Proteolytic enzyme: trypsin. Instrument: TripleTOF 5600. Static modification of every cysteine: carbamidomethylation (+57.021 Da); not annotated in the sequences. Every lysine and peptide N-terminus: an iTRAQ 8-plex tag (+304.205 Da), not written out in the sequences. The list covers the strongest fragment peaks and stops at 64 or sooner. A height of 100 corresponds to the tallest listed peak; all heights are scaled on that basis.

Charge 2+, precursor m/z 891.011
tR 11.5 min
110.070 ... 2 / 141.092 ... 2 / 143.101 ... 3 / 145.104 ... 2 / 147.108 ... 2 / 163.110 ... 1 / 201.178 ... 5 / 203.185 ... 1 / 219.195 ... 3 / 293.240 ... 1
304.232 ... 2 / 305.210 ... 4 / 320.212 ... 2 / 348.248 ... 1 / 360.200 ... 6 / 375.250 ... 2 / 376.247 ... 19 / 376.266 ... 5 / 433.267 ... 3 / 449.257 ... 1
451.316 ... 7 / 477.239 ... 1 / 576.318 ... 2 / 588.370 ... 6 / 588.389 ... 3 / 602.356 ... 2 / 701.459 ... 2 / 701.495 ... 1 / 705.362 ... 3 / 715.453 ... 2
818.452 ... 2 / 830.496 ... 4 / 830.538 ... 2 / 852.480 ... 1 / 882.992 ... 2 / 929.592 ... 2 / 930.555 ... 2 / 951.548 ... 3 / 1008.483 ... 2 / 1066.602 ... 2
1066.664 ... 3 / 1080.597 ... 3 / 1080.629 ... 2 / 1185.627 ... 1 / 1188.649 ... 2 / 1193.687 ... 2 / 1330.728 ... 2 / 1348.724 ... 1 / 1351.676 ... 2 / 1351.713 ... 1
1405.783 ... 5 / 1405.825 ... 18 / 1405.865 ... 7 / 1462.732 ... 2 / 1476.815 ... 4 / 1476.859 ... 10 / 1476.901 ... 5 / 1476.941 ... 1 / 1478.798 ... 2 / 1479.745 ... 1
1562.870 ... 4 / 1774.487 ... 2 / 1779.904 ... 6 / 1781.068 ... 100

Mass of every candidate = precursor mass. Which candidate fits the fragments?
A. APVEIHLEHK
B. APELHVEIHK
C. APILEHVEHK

B - APELHVEIHK.

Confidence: 99%
Fragment matches: 110.070 [imm. H]; 305.210 [cleaved tag]; 348.248 [a1+]; 376.247 [b1+]; 451.316 [y1+]; 477.239 [internal PELH]; 588.370 [y2+]; 602.356 [b3+]; 701.459 [y3+]; 830.496 [y4+]; 852.480 [b5+]; 951.548 [b6+]; 1080.597 [b7+]; 1193.687 [b8+]; 1330.728 [b9+]; 1405.825 [y9+]